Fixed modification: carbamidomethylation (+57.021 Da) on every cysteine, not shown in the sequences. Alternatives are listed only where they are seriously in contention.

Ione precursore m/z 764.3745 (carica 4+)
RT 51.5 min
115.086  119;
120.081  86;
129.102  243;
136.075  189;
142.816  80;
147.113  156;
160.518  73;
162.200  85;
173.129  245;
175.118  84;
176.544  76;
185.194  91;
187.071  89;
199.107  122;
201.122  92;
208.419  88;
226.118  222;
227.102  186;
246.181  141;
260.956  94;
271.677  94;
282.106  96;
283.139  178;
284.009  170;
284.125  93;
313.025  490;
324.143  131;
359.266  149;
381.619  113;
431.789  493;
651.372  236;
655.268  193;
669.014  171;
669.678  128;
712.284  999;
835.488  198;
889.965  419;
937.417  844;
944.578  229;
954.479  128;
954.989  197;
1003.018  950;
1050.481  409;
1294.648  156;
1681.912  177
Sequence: WHEMAGPQLPEGEAVKDSEQALYELVK (firm)
Mods: none; Theoretical neutral mass: 3053.4804 Da; Mass error: -3.8 ppm; Bond coverage: 13 of 26
Peaks accounted for:
129.102 → y_1-H2O
136.075 → imm Y
147.113 → y_1
187.071 → internal EG
199.107 → internal PE-CO
226.118 → internal PQ
227.102 → internal PE
246.181 → y_2
283.139 → internal GPQ
284.125 → internal PEG
324.143 → b_2
359.266 → y_3
651.372 → y_5
655.268 → b_5
669.014 → y_18+++
712.284 → b_6
835.488 → y_7
889.965 → y_16++
937.417 → b_8
954.479 → y_17++
1003.018 → y_18++
1050.481 → b_9
1294.648 → y_11

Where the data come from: The material is from Homo sapiens. Enzyme: trypsin. Method used for fragmentation: HCD.